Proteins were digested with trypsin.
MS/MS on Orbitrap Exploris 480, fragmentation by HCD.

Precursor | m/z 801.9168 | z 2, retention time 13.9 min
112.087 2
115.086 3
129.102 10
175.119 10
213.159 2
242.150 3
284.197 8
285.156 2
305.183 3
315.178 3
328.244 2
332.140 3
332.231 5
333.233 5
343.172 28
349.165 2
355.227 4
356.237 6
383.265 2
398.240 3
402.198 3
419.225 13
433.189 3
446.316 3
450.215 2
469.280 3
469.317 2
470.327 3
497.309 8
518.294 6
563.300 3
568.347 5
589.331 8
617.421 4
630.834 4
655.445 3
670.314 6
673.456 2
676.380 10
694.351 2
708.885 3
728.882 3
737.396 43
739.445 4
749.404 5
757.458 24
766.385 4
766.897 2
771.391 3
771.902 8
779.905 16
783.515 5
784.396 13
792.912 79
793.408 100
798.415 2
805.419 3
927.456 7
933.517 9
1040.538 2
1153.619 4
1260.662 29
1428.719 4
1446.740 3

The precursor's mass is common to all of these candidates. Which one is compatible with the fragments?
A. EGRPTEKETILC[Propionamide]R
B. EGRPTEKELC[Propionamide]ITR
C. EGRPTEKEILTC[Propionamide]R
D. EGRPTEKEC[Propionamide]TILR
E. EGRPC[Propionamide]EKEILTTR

Selected: C, EGRPTEKEILTC[Propionamide]R. In terms of matched b and y ions, the counts are 14 for A, 15 for B, 18 for C, 13 for D and 7 for E.

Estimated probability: 90%
Fragment assignments: 793.408 = parent-NH3++; 792.912 = parent-H2O++; 737.396 = y12++; 1260.662 = y10; 343.172 = b3; 175.119 = y1; 676.380 = y5; 933.517 = y7; 927.456 = b8; 670.314 = b6; 630.834 = y10++; 1153.619 = b10; 1428.719 = b12; 332.140 = y2-NH3; 433.189 = y3-NH3; 805.419 = y6; 563.300 = y4; 708.885 = y11++; 315.178 = a3; 728.882 = y12-NH3++; 1040.538 = b9; 798.415 = b7; 450.215 = y3; 112.087 = imm. R-NH3; 349.165 = y2